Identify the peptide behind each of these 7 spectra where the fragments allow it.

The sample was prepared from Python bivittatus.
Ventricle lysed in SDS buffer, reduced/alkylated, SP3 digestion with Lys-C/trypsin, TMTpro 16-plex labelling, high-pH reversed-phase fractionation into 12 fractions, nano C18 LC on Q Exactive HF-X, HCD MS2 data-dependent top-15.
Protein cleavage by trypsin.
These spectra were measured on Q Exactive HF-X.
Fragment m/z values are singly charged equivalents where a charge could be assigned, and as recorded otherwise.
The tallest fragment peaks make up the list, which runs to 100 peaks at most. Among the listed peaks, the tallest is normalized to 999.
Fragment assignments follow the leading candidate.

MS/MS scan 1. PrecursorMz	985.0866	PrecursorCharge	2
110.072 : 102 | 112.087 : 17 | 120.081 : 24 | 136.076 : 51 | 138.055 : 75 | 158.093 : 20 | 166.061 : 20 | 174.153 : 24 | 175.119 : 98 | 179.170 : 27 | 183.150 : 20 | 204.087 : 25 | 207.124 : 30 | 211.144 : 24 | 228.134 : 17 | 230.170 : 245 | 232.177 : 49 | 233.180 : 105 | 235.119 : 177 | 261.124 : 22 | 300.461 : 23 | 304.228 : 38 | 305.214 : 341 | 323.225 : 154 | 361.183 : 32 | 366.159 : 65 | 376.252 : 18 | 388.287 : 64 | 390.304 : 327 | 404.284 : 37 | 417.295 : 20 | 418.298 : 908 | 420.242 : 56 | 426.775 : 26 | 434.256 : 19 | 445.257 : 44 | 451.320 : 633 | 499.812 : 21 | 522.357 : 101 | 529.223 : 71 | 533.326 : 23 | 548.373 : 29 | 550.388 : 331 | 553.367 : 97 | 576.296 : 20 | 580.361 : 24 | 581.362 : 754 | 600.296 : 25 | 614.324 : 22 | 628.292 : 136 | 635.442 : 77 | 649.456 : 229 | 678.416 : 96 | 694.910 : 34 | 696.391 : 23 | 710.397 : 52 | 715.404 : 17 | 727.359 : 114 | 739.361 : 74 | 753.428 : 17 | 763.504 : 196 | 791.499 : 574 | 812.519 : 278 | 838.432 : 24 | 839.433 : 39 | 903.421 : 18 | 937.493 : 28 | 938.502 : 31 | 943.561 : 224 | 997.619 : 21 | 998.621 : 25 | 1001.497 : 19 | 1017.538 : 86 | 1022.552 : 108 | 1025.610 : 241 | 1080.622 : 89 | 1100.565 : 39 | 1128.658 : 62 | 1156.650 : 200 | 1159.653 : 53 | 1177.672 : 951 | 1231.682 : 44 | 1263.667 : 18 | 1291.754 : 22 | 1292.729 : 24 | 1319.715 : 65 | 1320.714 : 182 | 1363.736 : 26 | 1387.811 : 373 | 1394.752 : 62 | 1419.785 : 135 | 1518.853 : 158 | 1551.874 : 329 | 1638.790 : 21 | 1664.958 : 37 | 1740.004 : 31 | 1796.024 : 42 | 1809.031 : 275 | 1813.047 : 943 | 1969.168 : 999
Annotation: 110.07 is Imm-H, 136.08 is Imm-Y, 183.15 is internal-PL-CO, 207.12 is internal-PH-CO, 211.14 is internal-PL, 235.12 is internal-PH, 261.12 is internal-YP, 305.21 is tag ion, 366.16 is internal-PHM, 390.30 is a1, 418.30 is b1, 445.26 is internal-PLPH, 451.32 is y1, 529.22 is internal-PHMY, 550.39 is y2, 553.37 is a2, 576.30 is internal-PLPHM, 581.36 is b2, 628.29 is internal-PHMYV, 649.46 is y3, 678.42 is b3, 727.36 is internal-PHMYVV, 739.36 is internal-PLPHMY, 763.50 is a4, 791.50 is b4, 812.52 is y4, 943.56 is y5, 997.62 is a6, 998.62 is a6 isotope, 1025.61 is b6, 1080.62 is y6, 1128.66 is a7, 1156.65 is b7, 1177.67 is y7, 1319.72 is b8, 1320.71 is b8 isotope, 1387.81 is y9
Suggested sequence: (+304.21)-IYPLPHMYVVK(+304.21) with an M+1 precursor
ID confidence: 0.99
Not ruled out: none in contention
Neutral mass: 1968.159 Da (M+1 peak); Residues whose order the peaks leave open: none

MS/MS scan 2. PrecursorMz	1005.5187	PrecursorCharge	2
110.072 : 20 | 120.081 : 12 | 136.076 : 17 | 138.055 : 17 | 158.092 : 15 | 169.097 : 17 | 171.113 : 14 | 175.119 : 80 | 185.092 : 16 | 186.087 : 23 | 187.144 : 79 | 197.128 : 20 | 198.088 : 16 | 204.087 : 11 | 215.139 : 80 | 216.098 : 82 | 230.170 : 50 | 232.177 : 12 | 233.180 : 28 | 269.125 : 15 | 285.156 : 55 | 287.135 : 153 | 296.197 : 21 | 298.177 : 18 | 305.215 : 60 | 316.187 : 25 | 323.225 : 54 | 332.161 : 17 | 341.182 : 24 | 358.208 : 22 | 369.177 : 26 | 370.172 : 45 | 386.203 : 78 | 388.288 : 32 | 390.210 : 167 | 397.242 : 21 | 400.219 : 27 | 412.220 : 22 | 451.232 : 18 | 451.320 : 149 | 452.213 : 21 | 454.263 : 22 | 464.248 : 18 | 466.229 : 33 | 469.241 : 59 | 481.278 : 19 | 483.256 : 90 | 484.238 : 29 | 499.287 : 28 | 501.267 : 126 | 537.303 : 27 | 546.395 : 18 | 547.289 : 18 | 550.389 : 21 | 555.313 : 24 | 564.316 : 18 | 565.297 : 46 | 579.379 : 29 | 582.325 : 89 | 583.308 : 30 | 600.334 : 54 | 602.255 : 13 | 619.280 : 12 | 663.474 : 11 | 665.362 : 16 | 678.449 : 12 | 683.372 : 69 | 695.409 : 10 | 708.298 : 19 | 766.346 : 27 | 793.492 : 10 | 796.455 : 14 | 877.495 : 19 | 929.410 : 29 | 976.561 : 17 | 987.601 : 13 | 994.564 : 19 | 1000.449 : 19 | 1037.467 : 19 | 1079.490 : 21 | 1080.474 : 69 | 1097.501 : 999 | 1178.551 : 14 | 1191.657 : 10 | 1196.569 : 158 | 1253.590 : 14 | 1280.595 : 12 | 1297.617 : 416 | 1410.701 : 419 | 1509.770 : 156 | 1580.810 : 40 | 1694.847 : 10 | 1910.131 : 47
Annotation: 120.08 is Imm-F, 136.08 is Imm-Y, 158.09 is y1-NH3, 169.10 is internal-PA, 171.11 is internal-AV, 175.12 is y1, 186.09 is internal-NA, 187.14 is a2, 197.13 is b2-H2O, 198.09 is internal-TN-H2O, 215.14 is b2, 216.10 is internal-TN, 269.13 is internal-TNA-H2O, 285.16 is internal-NAV, 287.14 is internal-TNA, 298.18 is b3-H2O, 316.19 is b3, 332.16 is internal-PAY, 386.20 is internal-TNAV, 390.21 is y3, 400.22 is internal-ITNA, 412.22 is b4-H2O, 483.26 is b5-H2O, 484.24 is b5-NH3, 501.27 is b5, 582.33 is b6-H2O, 583.31 is b6-NH3, 600.33 is b6, 602.26 is y5-NH3, 619.28 is y5, 695.41 is b7-H2O, 708.30 is internal-PAYFND, 766.35 is y6, 796.46 is b8-H2O, 929.41 is y7, 1000.45 is y8, 1079.49 is y9-H2O, 1080.47 is y9-NH3, 1097.50 is y9, 1178.55 is y10-H2O, 1196.57 is y10, 1280.60 is y11-NH3, 1297.62 is y11, 1410.70 is y12, 1509.77 is y13, 1580.81 is y14, 1694.85 is y15
Suggested sequence: TITNAVITVPAYFNDSQR
ID confidence: 0.99
Not ruled out: none in contention
Precursor error: +0.5 ppm; Neutral mass: 2009.023 Da; Residues whose order the peaks leave open: T1-I2, N14-D15, S16-Q17

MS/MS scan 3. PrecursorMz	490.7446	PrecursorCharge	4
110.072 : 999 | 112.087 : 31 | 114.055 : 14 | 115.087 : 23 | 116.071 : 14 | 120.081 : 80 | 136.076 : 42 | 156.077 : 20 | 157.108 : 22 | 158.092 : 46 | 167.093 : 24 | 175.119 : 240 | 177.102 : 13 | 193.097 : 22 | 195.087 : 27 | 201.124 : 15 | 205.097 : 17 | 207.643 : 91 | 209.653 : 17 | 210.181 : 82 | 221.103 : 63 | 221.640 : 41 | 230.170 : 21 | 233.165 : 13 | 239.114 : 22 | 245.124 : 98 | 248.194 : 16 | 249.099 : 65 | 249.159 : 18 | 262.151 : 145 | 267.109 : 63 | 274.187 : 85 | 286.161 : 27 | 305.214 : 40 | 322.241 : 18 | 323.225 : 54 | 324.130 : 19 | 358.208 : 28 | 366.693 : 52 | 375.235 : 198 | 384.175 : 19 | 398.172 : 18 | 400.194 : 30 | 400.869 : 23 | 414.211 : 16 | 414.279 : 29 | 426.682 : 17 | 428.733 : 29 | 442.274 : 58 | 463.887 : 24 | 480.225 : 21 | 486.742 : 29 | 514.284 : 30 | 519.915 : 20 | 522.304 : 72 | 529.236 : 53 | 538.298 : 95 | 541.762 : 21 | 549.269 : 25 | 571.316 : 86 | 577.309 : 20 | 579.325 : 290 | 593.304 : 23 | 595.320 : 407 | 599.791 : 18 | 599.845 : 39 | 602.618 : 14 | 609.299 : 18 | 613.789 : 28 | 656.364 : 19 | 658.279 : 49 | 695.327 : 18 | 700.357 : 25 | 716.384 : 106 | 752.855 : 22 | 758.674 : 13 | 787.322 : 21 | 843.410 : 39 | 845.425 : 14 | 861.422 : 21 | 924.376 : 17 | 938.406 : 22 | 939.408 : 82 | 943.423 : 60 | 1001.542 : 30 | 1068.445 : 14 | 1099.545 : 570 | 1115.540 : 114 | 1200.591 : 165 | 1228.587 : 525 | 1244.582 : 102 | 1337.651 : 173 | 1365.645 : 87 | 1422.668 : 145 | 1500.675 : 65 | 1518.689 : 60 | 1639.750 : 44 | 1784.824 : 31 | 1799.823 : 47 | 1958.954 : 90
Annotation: no ion series assigned
Suggested sequence: no peptide assigned
Neutral mass: 1958.949 Da

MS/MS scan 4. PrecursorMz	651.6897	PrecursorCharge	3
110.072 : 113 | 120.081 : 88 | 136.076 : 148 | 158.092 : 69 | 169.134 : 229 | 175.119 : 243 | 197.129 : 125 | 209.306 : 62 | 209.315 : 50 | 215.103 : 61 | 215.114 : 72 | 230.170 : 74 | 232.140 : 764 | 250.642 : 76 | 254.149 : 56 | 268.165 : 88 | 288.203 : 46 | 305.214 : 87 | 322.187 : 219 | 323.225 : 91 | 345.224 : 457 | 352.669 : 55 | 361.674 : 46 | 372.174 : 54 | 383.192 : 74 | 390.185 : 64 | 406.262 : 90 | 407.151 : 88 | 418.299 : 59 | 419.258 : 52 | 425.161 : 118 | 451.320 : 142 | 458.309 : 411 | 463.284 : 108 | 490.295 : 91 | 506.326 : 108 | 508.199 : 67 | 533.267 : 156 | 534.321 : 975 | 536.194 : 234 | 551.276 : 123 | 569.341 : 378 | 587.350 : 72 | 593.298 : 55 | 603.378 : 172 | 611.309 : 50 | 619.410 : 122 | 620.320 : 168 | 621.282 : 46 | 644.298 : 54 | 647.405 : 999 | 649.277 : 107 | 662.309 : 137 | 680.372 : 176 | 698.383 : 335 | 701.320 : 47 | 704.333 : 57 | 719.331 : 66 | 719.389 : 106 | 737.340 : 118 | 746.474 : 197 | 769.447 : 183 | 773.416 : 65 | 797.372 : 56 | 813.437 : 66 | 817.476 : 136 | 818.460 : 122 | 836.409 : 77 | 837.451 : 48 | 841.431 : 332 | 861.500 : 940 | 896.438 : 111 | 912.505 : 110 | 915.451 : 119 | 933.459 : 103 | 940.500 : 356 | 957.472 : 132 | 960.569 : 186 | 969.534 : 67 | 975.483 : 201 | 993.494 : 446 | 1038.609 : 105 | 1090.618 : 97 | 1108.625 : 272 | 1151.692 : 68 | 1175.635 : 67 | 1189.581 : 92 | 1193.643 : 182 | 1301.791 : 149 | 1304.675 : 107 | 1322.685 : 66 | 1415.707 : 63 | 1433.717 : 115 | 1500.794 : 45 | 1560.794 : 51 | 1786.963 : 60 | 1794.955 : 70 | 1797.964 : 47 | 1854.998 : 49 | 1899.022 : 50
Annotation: 158.09 is y1-NH3, 169.13 is internal-VP-CO, 175.12 is y1, 197.13 is internal-VP, 215.10 is internal-VD, 215.11 is y2-NH3, 232.14 is y2, 254.15 is internal-PVG, 305.21 is tag ion, 345.22 is y3, 361.67 is y6-H2O++, 383.19 is internal-PVGE, 390.19 is y7-H2O++, 406.26 is b1, 458.31 is y4, 463.28 is b2, 506.33 is a3, 534.32 is b3, 536.19 is internal-PVGEE(+23.96), 593.30 is y5-H2O, 611.31 is y5, 619.41 is a4, 647.41 is b4, 649.28 is internal-PVGEE(+23.96)L, 746.47 is b5, 797.37 is y7, 861.50 is b6, 896.44 is y8, 960.57 is b7, 975.48 is y9-H2O, 993.49 is y9, 1189.58 is y11-H2O
Suggested sequence: (+304.21)-TGAIVDVPVGEELLGR, carrying an aluminium ion in place of three protons (+23.958 Da) at an undetermined site
ID confidence: 0.90
Not ruled out: none in contention
Neutral mass: 1952.047 Da

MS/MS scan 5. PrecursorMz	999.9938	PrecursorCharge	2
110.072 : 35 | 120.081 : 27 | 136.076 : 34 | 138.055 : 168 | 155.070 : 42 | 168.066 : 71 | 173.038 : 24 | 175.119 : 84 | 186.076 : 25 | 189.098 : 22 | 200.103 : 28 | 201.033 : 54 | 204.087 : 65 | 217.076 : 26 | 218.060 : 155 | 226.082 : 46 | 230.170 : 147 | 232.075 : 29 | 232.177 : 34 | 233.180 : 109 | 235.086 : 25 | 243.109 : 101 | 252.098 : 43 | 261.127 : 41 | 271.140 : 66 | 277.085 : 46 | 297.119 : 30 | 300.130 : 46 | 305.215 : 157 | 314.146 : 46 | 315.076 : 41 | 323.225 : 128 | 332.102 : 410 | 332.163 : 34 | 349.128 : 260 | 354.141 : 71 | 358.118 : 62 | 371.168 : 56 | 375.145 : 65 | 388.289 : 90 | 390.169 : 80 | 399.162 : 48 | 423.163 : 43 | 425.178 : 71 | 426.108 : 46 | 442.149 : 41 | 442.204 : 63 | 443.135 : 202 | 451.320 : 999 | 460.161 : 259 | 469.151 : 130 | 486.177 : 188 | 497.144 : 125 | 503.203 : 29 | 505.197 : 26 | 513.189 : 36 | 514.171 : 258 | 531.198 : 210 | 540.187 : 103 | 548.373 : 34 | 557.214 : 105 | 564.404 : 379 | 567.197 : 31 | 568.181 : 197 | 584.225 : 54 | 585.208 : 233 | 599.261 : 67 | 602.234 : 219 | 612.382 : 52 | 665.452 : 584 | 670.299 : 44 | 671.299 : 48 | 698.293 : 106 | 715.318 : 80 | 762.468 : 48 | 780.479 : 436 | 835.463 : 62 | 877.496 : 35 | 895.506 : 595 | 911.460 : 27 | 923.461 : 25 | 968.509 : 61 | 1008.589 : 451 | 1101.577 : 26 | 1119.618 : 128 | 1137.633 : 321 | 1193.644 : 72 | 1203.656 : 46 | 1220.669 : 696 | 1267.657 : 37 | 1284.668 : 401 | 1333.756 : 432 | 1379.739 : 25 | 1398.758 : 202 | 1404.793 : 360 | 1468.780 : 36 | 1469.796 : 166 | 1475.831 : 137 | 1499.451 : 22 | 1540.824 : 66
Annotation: 200.10 is internal-QA, 218.06 is b2, 243.11 is internal-NQ, 261.13 is internal-IM(+15.99), 271.14 is internal-QAA, 277.09 is internal-M(+15.99)E, 300.13 is internal-GNQ, 305.22 is tag ion, 314.15 is internal-NQA, 315.08 is b3-NH3, 332.10 is b3, 332.16 is internal-AIM(+15.99), 371.17 is internal-GNQA, 390.17 is internal-IM(+15.99)E, 442.15 is b4-H2O, 443.14 is b4-NH3, 451.32 is y1, 460.16 is b4, 503.20 is a5, 505.20 is internal-M(+15.99)ELD, 513.19 is b5-H2O, 514.17 is b5-NH3, 531.20 is b5, 564.40 is y2, 584.23 is b6-H2O, 585.21 is b6-NH3, 602.23 is b6, 665.45 is y3, 698.29 is b7-NH3, 715.32 is b7, 762.47 is y4-H2O, 780.48 is y4, 877.50 is y5-H2O, 895.51 is y5, 911.46 is y14-NH3++, 1008.59 is y6, 1119.62 is y7-H2O, 1137.63 is y7, 1220.67 is y8-CH4SO, 1284.67 is y8, 1333.76 is y9-CH4SO, 1379.74 is y9-H2O, 1404.79 is y10-CH4SO, 1468.78 is y10, 1475.83 is y11-CH4SO
Suggested sequence: C(+57.02)GNQAAIM(+15.99)ELDDTLK(+304.21)
ID confidence: 0.99
Not ruled out: none in contention
Precursor error: +0.4 ppm; Neutral mass: 1997.973 Da; Residues whose order the peaks leave open: C1-G2

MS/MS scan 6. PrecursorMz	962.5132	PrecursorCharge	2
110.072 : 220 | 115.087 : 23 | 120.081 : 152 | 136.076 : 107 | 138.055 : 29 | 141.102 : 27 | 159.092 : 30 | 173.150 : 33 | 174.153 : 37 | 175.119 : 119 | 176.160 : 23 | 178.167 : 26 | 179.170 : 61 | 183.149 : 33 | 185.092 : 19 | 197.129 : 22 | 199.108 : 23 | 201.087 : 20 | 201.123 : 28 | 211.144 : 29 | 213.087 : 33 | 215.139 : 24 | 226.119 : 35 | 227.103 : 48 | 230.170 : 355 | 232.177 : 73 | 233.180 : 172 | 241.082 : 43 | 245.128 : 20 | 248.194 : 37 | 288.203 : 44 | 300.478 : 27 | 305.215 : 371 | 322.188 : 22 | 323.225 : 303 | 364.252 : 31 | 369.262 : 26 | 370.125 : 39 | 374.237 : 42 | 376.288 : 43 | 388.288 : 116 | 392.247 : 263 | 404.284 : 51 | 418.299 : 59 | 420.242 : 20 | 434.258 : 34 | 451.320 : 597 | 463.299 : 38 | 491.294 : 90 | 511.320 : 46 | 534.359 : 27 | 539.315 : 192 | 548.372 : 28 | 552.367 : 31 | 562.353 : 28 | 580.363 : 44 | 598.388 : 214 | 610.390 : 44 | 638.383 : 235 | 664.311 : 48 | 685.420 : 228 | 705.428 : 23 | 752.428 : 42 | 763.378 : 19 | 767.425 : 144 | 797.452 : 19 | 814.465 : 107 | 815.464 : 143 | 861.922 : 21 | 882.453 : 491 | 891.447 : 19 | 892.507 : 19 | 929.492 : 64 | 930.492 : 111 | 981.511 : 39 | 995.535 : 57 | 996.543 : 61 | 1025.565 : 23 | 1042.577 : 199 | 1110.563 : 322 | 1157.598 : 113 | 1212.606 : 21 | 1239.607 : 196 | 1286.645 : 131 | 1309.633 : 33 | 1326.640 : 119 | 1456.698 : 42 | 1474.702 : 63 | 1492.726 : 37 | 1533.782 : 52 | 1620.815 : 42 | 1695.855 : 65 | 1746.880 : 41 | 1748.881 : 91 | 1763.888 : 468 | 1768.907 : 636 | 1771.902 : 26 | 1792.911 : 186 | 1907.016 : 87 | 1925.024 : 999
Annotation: 120.08 is Imm-F, 305.22 is tag ion, 364.25 is a1, 392.25 is b1, 451.32 is y1, 511.32 is a2, 539.32 is b2, 598.39 is y2, 610.39 is a3, 638.38 is b3, 685.42 is y3, 767.43 is b4, 814.47 is y4, 882.45 is b5, 929.49 is y5, 995.54 is b6, 996.54 is b6 isotope, 1042.58 is y6, 1110.56 is b7, 1157.60 is y7, 1239.61 is b8, 1286.65 is y8, 1326.64 is b9
Suggested sequence: (+304.21)-SFVEDLDESFK(+304.21)
ID confidence: 0.99
Not ruled out: none in contention
Precursor error: -0.2 ppm; Neutral mass: 1923.012 Da; Residues whose order the peaks leave open: none

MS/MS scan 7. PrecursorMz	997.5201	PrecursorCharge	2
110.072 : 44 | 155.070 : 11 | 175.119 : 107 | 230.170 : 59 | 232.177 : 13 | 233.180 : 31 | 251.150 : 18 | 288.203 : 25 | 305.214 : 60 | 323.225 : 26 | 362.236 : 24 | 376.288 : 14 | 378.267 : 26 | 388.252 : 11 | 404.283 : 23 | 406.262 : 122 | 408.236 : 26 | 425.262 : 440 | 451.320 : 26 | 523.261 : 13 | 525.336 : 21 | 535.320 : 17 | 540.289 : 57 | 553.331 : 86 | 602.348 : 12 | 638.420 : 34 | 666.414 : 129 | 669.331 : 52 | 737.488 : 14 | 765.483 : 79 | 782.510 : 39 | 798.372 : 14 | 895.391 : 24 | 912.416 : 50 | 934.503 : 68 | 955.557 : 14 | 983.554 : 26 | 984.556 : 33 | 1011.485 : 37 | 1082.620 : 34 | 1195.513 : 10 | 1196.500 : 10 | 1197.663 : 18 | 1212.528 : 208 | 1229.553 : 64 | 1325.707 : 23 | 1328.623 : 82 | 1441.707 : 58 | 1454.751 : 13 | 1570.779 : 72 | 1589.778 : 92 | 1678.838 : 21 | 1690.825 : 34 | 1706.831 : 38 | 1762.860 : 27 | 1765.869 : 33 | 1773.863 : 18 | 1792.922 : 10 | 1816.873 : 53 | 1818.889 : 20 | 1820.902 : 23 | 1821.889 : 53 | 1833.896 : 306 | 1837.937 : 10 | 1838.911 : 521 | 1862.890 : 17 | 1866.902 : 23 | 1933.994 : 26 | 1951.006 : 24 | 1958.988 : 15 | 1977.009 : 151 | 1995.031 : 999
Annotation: 110.07 is Imm-H, 175.12 is y1, 251.15 is internal-HL, 288.20 is y2, 305.21 is tag ion, 378.27 is a1, 406.26 is b1, 408.24 is y3-NH3, 425.26 is y3, 523.26 is y4-NH3, 525.34 is a2, 535.32 is b2-H2O, 540.29 is y4, 553.33 is b2, 638.42 is a3, 666.41 is b3, 669.33 is y5, 737.49 is a4, 765.48 is b4, 798.37 is y6, 895.39 is y7-NH3, 912.42 is y7, 955.56 is a5, 983.55 is b5, 1011.49 is y8, 1082.62 is b6, 1212.53 is y9-NH3, 1229.55 is y9, 1325.71 is b8, 1328.62 is y10, 1441.71 is y11, 1454.75 is b9, 1678.84 is a11, 1706.83 is b11
Suggested sequence: (+304.21)-TFLVW(+31.99)VNEEDHLR
ID confidence: 0.90
Not ruled out: none in contention
Precursor error: +1.3 ppm; Neutral mass: 1993.026 Da; Residues whose order the peaks leave open: none